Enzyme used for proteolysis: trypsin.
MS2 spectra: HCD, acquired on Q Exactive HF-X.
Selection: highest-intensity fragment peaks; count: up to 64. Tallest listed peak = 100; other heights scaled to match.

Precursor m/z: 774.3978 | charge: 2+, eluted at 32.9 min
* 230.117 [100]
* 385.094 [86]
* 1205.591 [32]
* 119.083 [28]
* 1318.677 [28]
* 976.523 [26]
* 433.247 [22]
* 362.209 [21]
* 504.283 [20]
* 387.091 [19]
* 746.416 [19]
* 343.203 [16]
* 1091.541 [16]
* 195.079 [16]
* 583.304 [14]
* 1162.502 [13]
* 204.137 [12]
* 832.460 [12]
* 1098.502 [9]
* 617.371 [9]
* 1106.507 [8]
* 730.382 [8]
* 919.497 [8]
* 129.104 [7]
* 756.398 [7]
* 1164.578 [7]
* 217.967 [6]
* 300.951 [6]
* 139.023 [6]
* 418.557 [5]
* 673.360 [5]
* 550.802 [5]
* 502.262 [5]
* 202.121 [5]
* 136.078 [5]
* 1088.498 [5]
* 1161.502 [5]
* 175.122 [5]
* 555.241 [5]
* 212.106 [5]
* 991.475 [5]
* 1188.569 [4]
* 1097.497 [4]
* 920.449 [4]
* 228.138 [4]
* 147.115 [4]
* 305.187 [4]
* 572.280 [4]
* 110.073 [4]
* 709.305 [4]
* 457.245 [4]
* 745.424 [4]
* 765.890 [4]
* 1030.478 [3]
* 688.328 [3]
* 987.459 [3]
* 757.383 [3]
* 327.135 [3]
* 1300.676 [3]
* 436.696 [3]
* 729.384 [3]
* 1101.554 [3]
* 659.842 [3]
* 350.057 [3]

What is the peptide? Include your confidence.
TQLNDGSSQLAAGTGK
Chance of being right: 0.99
Could also be: n/a

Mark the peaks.
ion	m/z
b2	230.117
y13	1205.591
y14	1318.677
y11	976.523
y5	433.247
y4	362.209
y6	504.283
b3	343.203
y12	1091.541
y2	204.137
y9	832.460
y7	617.371
y10	919.497
y1-H2O	129.104
a2	202.121
b5-NH3	555.241
b2-H2O	212.106
y13-NH3	1188.569
internal-LN	228.138
y1	147.115
y3	305.187
b5	572.280
b4	457.245
y8	745.424
parent-NH3++	765.890
y14-H2O	1300.676
y14++	659.842